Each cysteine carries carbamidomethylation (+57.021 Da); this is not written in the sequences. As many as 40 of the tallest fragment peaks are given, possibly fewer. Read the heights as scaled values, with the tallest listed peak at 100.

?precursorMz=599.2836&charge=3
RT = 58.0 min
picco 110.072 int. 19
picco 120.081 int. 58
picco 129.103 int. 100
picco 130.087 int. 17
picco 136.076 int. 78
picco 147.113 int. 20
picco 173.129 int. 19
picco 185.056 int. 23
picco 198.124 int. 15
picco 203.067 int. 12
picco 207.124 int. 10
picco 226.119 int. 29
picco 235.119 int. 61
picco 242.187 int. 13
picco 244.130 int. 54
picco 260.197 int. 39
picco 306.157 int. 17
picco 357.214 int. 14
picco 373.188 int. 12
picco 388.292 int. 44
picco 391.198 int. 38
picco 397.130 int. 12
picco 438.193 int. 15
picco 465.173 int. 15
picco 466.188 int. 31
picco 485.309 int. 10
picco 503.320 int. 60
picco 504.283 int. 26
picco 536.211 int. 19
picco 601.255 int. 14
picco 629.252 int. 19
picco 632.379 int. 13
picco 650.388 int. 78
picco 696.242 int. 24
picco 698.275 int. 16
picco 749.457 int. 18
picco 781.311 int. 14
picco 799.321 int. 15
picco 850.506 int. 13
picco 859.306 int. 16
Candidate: DDPHACYSTVFDKLK
Conf.: 99%
PTMs: only the fixed ones; Explained intensity: 84%; Bond coverage: 11 of 14; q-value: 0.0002; Protein: Albumin (ALB, P02769); Location: 387-401; Neutral mass: 1794.829 Da
Ion assignments:
picco 110.072 int. 19 Imm-H
picco 120.081 int. 58 Imm-F
picco 129.103 int. 100 y1-H2O
picco 130.087 int. 17 y1-NH3
picco 136.076 int. 78 Imm-Y
picco 147.113 int. 20 y1
picco 173.129 int. 19 ?
picco 185.056 int. 23 ?
picco 198.124 int. 15 ?
picco 203.067 int. 12 a2
picco 207.124 int. 10 PH-CO internal
picco 226.119 int. 29 ?
picco 235.119 int. 61 PH internal
picco 242.187 int. 13 y2-H2O
picco 244.130 int. 54 DK internal
picco 260.197 int. 39 y2
picco 306.157 int. 17 PHA internal
picco 357.214 int. 14 DKL internal
picco 373.188 int. 12 ?
picco 388.292 int. 44 y3
picco 391.198 int. 38 FDK internal
picco 397.130 int. 12 ?
picco 438.193 int. 15 ?
picco 465.173 int. 15 b4
picco 466.188 int. 31 PHAC internal
picco 485.309 int. 10 y4-H2O
picco 503.320 int. 60 y4
picco 504.283 int. 26 FDKL internal
picco 536.211 int. 19 b5
picco 601.255 int. 14 ?
picco 629.252 int. 19 PHACY internal
picco 632.379 int. 13 y5-H2O
picco 650.388 int. 78 y5
picco 696.242 int. 24 b6
picco 698.275 int. 16 ?
picco 749.457 int. 18 y6
picco 781.311 int. 14 ?
picco 799.321 int. 15 ?
picco 850.506 int. 13 y7
picco 859.306 int. 16 b7

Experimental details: The sample was sourced from Mus musculus. The sample: strain: C57BL/6J; material: isolated lung alveolar type 2 cells; genotype: Sftpc I73T knock-in with Emc3 deletion in AT2 cells (I73T/CreERT;Emc3 flox/flox). Peptides were produced with trypsin as the protease. Instrument and fragmentation method: Q Exactive HF, HCD.